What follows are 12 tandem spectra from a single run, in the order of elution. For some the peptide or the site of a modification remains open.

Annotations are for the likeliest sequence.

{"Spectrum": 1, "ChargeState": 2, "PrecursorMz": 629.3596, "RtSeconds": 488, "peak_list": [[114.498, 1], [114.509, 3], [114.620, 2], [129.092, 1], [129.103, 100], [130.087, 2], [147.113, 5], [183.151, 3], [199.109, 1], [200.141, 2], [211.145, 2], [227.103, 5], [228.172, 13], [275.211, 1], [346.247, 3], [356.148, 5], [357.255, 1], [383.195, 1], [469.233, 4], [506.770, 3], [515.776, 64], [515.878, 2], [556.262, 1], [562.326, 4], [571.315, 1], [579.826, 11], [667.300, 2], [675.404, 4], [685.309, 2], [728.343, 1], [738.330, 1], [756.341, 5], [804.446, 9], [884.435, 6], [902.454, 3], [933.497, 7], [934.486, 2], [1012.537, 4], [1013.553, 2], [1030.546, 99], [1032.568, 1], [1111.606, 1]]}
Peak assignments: y(1) 147.11 | y(2) 275.21 | y(3) 346.25 | y(5) 562.33 | y(6) 675.40 | y(7) 804.45 | y(8) 933.50 | y(9) 1030.55 | y(9)²⁺ 515.78 | y(10)²⁺ 579.83 | b(2) 228.17 | b(10) 1111.61 | y(1)-H2O 129.10 | y(1)-NH3 130.09 | y(9)-H2O 1012.54 | y(9)-H2O²⁺ 506.77 | y(10)-NH3²⁺ 571.32 | b(2)-NH3 211.15 | PE-CO internal 199.11 | AK internal 200.14 | PE internal 227.10 | PEE internal 356.15 | PEEI internal 469.23 | PEEIS internal 556.26 | PEEISE internal 685.31
Proposed sequence: VKPEEISEAKK
Est. probability: 0.99
Residues whose order the peaks leave open: S7-E8

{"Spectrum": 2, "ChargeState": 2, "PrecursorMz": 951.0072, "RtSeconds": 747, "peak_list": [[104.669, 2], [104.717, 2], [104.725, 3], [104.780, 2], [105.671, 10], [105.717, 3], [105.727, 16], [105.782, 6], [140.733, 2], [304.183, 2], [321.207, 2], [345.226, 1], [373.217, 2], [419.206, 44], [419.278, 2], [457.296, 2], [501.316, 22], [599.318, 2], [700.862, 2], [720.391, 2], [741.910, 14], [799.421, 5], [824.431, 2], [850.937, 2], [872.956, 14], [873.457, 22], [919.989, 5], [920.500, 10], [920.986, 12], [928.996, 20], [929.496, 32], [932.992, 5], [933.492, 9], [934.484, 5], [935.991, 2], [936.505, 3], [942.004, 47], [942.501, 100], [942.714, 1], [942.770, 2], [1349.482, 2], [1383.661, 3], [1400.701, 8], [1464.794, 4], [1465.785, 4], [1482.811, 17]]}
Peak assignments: y(3) 373.22 | y(4) 501.32 | y(13) 1482.81 | y(13)²⁺ 741.91 | y(14)²⁺ 799.42 | b(3) 419.21 | b(12) 1400.70 | y(5)-NH3 599.32 | y(13)-H2O 1464.79 | y(13)-NH3 1465.79 | b(12)-NH3 1383.66 | precursor-H2O²⁺ 942.00 | precursor-NH3²⁺ 942.50
Proposed sequence: FRDPQLTSRPSDKTPR
Est. probability: 0.90
Residues whose order the peaks leave open: F1-R2, P4-D12, T14-R16

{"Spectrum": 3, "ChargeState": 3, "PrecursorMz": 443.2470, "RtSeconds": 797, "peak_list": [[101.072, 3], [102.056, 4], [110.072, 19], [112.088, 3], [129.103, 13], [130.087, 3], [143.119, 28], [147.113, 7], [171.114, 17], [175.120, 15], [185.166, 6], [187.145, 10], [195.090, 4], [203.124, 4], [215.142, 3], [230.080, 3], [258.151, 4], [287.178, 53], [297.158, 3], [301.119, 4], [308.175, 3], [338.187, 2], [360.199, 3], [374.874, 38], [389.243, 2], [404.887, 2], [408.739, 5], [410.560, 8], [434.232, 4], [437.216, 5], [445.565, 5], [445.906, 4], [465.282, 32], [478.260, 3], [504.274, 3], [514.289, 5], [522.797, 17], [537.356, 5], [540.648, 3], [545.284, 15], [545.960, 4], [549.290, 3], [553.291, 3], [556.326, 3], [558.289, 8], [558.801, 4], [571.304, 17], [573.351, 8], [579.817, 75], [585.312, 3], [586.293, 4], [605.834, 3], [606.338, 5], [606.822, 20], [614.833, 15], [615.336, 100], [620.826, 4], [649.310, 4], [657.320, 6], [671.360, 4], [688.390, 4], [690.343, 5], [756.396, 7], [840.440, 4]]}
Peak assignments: y(1) 147.11 | y(3) 389.24 | y(4) 504.27 | y(6) 690.34 | y(10)²⁺ 558.29 | y(11)²⁺ 614.83 | b(5) 537.36 | y(1)-H2O 129.10 | y(1)-NH3 130.09 | y(2)-H2O 258.15 | y(10)-H2O²⁺ 549.29 | y(11)-H2O²⁺ 605.83 | a(2) 185.17 | imm. E 102.06 | imm. R-NH3 112.09
Proposed sequence: VIRPATGEDLEK
Est. probability: 0.90
Residues whose order the peaks leave open: R3-A5, G7-E8, L10-E11

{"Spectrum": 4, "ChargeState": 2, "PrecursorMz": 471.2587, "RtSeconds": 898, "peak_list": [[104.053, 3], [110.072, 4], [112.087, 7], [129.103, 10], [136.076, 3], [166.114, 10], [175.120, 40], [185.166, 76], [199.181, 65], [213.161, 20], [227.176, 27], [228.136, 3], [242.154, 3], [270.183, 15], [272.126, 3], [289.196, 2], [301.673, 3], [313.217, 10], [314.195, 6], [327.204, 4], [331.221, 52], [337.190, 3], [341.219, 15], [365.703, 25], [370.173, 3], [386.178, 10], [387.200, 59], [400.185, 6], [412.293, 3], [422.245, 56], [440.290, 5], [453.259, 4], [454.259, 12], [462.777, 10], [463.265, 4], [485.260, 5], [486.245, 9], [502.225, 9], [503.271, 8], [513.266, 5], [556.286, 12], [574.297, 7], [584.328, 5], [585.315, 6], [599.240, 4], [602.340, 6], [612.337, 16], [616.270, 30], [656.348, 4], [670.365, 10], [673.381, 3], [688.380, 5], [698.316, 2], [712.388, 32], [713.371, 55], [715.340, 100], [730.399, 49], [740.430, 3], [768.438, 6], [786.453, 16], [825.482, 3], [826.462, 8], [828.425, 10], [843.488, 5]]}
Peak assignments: y(1) 175.12 | y(3) 387.20 | y(4) 502.23 | y(5) 616.27 | y(6) 715.34 | y(7) 828.43 | b(2) 227.18 | b(4) 440.29 | y(3)-NH3 370.17 | y(5)-NH3 599.24 | y(6)-NH3 698.32 | a(2) 199.18 | a(4) 412.29 | IVN internal 327.20 | imm. R-NH3 112.09
Proposed sequence: LIVNDPDR
Est. probability: 0.99
Residues whose order the peaks leave open: P6-D7

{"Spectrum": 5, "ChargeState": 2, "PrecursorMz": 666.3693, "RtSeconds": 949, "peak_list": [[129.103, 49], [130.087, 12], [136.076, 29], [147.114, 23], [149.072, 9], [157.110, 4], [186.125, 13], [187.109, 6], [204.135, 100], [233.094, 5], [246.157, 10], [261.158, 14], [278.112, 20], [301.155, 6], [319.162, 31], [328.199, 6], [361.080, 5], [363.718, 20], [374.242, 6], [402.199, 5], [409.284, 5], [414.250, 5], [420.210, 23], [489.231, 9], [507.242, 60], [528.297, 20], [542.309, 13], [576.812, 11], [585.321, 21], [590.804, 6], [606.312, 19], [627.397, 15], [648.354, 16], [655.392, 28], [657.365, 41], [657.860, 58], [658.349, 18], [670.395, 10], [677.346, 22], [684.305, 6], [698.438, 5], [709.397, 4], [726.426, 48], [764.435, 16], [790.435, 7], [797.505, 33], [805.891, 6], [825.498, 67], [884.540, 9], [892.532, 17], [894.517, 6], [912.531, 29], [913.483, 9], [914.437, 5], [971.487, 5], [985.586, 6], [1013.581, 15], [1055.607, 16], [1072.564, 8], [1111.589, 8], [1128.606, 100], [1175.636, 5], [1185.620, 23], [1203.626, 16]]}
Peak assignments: y(1) 147.11 | y(2) 204.14 | y(3) 319.16 | y(4) 420.21 | y(5) 507.24 | y(6) 606.31 | y(7) 677.35 | y(8) 790.44 | y(12) 1175.64 | b(4) 414.25 | b(5) 542.31 | b(6) 655.39 | b(6)²⁺ 328.20 | b(7) 726.43 | b(7)²⁺ 363.72 | b(8) 825.50 | b(9) 912.53 | b(10) 1013.58 | b(11) 1128.61 | b(12) 1185.62 | y(1)-H2O 129.10 | y(1)-NH3 130.09 | y(2)-H2O 186.13 | y(2)-NH3 187.11 | y(3)-H2O 301.16 | y(4)-H2O 402.20 | y(5)-H2O 489.23 | b(7)-NH3 709.40 | b(9)-H2O 894.52 | b(11)-NH3 1111.59 | a(6) 627.40 | a(7) 698.44 | a(8) 797.51 | a(9) 884.54 | a(10) 985.59 | precursor-H2O²⁺ 657.37 | precursor-NH3²⁺ 657.86
Proposed sequence: RGSLQIAVSTDGK
Est. probability: 0.99
Residues whose order the peaks leave open: G2-L4

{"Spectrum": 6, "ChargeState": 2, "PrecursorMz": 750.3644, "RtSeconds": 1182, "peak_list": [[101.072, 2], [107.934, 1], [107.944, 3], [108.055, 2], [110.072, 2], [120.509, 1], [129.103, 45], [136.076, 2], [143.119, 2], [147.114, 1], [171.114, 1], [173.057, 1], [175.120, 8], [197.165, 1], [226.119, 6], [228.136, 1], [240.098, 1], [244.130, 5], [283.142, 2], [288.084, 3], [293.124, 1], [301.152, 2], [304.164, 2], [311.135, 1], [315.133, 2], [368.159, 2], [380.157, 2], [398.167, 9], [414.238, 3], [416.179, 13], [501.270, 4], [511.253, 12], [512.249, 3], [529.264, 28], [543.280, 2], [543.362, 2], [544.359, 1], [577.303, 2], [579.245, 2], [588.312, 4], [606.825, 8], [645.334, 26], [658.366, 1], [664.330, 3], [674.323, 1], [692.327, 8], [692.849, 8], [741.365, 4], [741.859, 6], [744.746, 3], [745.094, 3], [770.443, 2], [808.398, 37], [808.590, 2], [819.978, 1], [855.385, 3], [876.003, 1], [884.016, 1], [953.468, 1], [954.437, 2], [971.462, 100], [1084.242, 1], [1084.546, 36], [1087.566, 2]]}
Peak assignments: y(1) 175.12 | y(8) 971.46 | y(9) 1084.55 | b(2) 244.13 | b(4) 416.18 | b(5) 529.26 | y(8)-NH3 954.44 | b(2)-H2O 226.12 | b(4)-H2O 398.17 | b(5)-H2O 511.25 | a(5) 501.27 | precursor-H2O²⁺ 741.37 | GL-CO internal 143.12 | GL internal 171.11 | DG internal 173.06 | DDG internal 288.08 | imm. Q 101.07 | imm. Y 136.08
Proposed sequence: KDDGLSDVYQGFR
Est. probability: 0.70
Competing matches: other (confidence 0.30)

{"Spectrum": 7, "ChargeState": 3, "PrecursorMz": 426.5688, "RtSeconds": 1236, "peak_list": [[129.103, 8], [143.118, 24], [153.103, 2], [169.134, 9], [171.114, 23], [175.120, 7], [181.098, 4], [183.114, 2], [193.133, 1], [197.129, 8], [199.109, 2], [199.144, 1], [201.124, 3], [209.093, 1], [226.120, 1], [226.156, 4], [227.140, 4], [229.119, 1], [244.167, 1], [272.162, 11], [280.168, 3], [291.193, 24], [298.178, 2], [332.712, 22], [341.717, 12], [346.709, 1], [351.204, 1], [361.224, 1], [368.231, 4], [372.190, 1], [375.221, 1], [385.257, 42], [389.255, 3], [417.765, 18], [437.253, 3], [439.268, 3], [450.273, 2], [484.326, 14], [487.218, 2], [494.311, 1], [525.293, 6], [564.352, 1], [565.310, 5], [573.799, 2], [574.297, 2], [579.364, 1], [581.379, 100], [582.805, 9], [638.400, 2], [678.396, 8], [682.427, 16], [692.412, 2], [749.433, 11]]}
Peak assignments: y(1) 175.12 | y(3) 437.25 | y(4) 565.31 | y(5) 678.40 | y(6) 749.43 | y(6)²⁺ 375.22 | y(7)²⁺ 439.27 | y(9)²⁺ 525.29 | y(10)²⁺ 582.81 | b(2) 229.12 | y(10)-H2O²⁺ 573.80 | y(10)-NH3²⁺ 574.30 | a(2) 201.12
Proposed sequence: LDGDKALQYVR
Est. probability: 0.90
Residues whose order the peaks leave open: G3-D4, Y9-V10
Looks chimeric with: GLTPVPIR, charge 2, m/z 426.77; its peaks: b(2) 171.11 | b(3) 272.16 | y(3) 385.26 | y(4) 484.33 | y(5) 581.38 | y(6) 682.43

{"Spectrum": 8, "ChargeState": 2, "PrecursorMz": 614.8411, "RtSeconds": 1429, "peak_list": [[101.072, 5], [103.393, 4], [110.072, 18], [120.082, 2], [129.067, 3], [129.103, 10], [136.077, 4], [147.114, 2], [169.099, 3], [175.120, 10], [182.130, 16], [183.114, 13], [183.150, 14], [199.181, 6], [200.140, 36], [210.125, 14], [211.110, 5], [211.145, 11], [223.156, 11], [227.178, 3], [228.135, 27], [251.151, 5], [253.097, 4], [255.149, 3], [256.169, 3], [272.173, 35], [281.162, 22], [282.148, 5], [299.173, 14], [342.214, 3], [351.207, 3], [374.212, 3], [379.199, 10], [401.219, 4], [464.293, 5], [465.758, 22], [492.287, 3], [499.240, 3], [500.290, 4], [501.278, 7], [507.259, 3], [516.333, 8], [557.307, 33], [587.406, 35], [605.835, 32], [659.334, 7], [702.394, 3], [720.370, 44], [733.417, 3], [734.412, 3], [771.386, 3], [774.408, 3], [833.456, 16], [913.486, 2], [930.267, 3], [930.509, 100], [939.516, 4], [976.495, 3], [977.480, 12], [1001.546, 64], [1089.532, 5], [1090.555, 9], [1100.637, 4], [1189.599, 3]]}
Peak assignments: y(1) 175.12 | y(2) 272.17 | y(3) 401.22 | y(4) 500.29 | y(5) 557.31 | y(6) 720.37 | y(7) 833.46 | y(8) 930.51 | y(8)²⁺ 465.76 | y(9) 1001.55 | y(9)²⁺ 501.28 | b(2) 228.14 | b(3) 299.17 | y(2)-NH3 255.15 | y(8)-NH3 913.49 | b(2)-H2O 210.13 | b(2)-NH3 211.11 | b(3)-H2O 281.16 | b(3)-NH3 282.15 | b(4)-NH3 379.20 | b(5)-NH3 492.29 | a(1) 101.07 | a(2) 200.14 | precursor-H2O²⁺ 605.84 | AP internal 169.10 | PL-CO internal 183.15 | PL internal 211.15 | PLY internal 374.21 | imm. Y 136.08
Proposed sequence: QVAPLYGVEPR
Est. probability: 0.99
Residues whose order the peaks leave open: Q1-V2

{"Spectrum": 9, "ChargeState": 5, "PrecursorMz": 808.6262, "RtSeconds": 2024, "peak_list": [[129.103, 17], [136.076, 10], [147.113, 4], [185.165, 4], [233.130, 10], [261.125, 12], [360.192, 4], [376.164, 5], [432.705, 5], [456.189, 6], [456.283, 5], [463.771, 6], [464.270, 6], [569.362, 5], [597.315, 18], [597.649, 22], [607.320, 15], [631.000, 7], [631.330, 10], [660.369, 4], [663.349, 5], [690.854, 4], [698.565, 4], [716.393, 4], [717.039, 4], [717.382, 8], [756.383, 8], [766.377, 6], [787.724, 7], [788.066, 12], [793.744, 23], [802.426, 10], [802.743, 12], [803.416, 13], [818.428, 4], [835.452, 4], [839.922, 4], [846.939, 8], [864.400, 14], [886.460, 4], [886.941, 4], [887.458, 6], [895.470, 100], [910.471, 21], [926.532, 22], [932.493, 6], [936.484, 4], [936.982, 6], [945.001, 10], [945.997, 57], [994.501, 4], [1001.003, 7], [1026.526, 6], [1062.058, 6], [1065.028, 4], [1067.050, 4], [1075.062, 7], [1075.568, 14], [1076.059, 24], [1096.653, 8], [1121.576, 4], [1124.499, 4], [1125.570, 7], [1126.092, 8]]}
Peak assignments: y(1) 147.11 | y(6) 716.39 | y(8) 926.53 | y(8)²⁺ 463.77 | y(10) 1096.65 | y(14)²⁺ 818.43 | y(15)²⁺ 846.94 | y(16)²⁺ 895.47 | y(16)³⁺ 597.32 | y(17)²⁺ 945.00 | y(18)²⁺ 1026.53 | y(19)²⁺ 1075.06 | y(19)³⁺ 717.04 | b(4) 456.28 | b(5) 569.36 | b(16)²⁺ 910.47 | b(16)³⁺ 607.32 | b(17)²⁺ 946.00 | b(17)³⁺ 631.00 | b(18)³⁺ 663.35 | b(19)²⁺ 1076.06 | b(20)²⁺ 1125.57 | y(1)-H2O 129.10 | y(16)-H2O²⁺ 886.46 | y(16)-NH3²⁺ 886.94 | y(17)-NH3²⁺ 936.48 | b(17)-H2O²⁺ 936.98 | b(19)-H2O²⁺ 1067.05 | a(2) 185.17 | PY-CO internal 233.13 | PY internal 261.13 | PYV internal 360.19 | PGWD internal 456.19 | imm. Y 136.08 | y(8)²⁺ M+1 464.27 | y(16)³⁺ M+1 597.65 | b(17)³⁺ M+1 631.33 | y(19)²⁺ M+1 1075.57
Proposed sequence: VLKDIVVKYHSMAGYDAPYVPGWDTHGLPIEQQAIK
Est. probability: 0.90
Residues whose order the peaks leave open: V1-D4, V6-D16, W23-H26, G27-L28, P29-I30, E31-I35

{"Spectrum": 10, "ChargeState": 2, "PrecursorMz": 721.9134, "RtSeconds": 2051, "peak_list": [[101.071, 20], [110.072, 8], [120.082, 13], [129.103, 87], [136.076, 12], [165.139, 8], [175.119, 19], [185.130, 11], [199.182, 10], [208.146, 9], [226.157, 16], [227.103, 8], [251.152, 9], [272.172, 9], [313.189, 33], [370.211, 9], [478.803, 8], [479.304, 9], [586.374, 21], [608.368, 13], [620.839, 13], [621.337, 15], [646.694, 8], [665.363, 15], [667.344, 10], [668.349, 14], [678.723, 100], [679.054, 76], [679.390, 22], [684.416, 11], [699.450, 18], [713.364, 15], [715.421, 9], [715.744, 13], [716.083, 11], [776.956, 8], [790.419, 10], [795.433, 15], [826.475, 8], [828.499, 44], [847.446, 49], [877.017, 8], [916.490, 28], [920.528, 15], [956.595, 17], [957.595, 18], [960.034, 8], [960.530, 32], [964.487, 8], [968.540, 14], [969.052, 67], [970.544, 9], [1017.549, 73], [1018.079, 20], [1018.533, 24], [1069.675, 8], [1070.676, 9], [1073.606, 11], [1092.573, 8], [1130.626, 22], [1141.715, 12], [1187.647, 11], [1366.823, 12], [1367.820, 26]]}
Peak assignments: y(1) 175.12 | y(2) 272.17 | y(7) 790.42 | y(8) 847.45 | y(9) 960.53 | y(10) 1073.61 | y(11) 1187.65 | b(4) 370.21 | imm. Q 101.07 | imm. Y 136.08
Proposed sequence: AALNLLGYQVGAPR
Est. probability: 0.90
Residues whose order the peaks leave open: A1-L3, Y8-A12

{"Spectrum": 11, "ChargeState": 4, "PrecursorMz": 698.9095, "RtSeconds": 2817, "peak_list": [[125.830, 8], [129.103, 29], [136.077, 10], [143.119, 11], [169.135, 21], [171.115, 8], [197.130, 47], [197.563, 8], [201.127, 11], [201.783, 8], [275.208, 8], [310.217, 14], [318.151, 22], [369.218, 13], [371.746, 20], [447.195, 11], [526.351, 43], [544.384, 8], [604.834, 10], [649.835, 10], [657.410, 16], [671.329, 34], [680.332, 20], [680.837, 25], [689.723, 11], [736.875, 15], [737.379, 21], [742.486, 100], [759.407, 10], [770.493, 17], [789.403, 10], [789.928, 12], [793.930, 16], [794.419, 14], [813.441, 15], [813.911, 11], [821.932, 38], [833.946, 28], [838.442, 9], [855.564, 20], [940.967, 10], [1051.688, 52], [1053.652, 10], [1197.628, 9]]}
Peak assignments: y(2) 275.21 | y(5) 544.38 | y(7) 742.49 | y(7)²⁺ 371.75 | y(8) 855.56 | y(10) 1051.69 | y(10)²⁺ 526.35 | b(3) 318.15 | b(4) 447.20 | b(12)²⁺ 680.33 | b(13)²⁺ 736.88 | b(15)²⁺ 821.93 | y(1)-H2O 129.10 | b(12)-H2O²⁺ 671.33 | GI-CO internal 143.12 | VP-CO internal 169.14 | GI internal 171.12 | VP internal 197.13 | b(12)²⁺ M+1 680.84 | b(13)²⁺ M+1 737.38
Proposed sequence: M[Oxidation]GIEVDVDRLSQLLGVPVIPTVAVKK
Est. probability: 0.90
Residues whose order the peaks leave open: M1-I3, V5-Q12, L14-G15, P17-V18, P20-T21, V22-V24

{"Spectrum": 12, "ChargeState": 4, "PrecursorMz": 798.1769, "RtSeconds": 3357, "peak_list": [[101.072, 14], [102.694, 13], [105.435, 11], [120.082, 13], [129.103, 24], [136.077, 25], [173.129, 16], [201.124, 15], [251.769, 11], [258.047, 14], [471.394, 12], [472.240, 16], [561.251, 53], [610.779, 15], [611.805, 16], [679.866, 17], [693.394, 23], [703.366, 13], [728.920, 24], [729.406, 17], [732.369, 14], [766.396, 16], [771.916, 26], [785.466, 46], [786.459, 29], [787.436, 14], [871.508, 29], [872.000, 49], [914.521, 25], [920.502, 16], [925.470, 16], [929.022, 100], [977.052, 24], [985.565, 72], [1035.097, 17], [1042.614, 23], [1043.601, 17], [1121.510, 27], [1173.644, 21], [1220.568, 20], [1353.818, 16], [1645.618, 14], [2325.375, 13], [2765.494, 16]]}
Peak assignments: y(7) 785.47 | y(8) 914.52 | y(9) 1042.61 | y(10) 1173.64 | y(12)²⁺ 693.39 | y(13)²⁺ 728.92 | y(16)²⁺ 871.51 | y(17)²⁺ 929.02 | y(18)²⁺ 985.57 | y(19)²⁺ 1035.10 | b(4) 561.25 | b(10) 1121.51 | b(11) 1220.57 | b(11)²⁺ 610.78 | y(17)-NH3²⁺ 920.50 | y(18)-NH3²⁺ 977.05 | imm. Q 101.07 | imm. Y 136.08
Proposed sequence: YIHM[Oxidation]GLTSSDVLDTALAVLMKEAGQQILR
Est. probability: 0.90
Residues whose order the peaks leave open: Y1-M4, G5-D10, T14-L16, V18-L19, A23-R29

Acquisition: Organism(s): Desulfofundulus sp. TPOSR. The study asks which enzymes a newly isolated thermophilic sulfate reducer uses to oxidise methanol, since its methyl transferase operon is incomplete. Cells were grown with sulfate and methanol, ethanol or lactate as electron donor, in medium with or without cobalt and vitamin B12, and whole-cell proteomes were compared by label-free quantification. Experimental condition: strain: TPOSR (DSM 110707); genome: GCF_011393055.1; material: cells; treatment: lactate (20 mM) as electron donor; time: mid-exponential phase. Protease used: trypsin. The mass spectrometer used was Orbitrap Exploris 480, with HCD as the fragmentation method.